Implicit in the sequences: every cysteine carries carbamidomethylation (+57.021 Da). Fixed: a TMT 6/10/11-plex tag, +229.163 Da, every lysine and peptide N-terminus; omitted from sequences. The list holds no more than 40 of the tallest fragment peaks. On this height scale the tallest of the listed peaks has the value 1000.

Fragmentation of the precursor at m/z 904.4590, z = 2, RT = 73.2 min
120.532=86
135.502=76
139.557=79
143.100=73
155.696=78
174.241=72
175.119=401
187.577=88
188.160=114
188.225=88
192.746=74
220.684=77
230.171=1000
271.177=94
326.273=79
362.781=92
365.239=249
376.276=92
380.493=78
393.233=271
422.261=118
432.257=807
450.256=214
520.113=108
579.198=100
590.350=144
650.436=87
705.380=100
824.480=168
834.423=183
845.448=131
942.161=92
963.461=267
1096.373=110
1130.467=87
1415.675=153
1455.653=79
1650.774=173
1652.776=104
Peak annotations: 175.119 [y1 +R], 432.257 [y4 +SGI], 845.448 [y8], 1415.675 [y14], 393.233 [b1 +Y], 450.256 [b2 +G], 705.380 [b5 +PAS], 834.423 [b6 +E], 963.461 [b7 +E], 271.177 [y2-NH3], 365.239 [a1], 422.261 [a2], 230.171 [intact tag]
What it could be:
#1 YGPASEEVQADSGIR, probability 99%
Chemical formula: C74[13C]4H123N20[15N]O28 | Theoretical neutral mass: 1806.8951 Da | Precursor mass error: +4.6 ppm | Matched intensity: 61% | Bonds covered: 7 of 14 | Organism: Mus musculus | Measured neutral mass: 1806.903 Da

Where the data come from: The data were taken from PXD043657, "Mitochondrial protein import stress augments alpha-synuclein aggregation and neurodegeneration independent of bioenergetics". Source organism: Mus musculus. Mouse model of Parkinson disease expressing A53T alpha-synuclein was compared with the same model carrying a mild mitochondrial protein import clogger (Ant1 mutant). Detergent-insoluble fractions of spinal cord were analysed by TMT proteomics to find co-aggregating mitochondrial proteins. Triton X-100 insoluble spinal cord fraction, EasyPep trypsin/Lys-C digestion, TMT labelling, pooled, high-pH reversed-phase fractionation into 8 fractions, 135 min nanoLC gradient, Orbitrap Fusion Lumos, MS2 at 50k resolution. Sample details: material: spinal cord, Triton X-100 insoluble fraction; extract: 0.5% Triton X-100 insoluble fraction. Enzyme used for proteolysis: trypsin. Instrument = Orbitrap Fusion Lumos.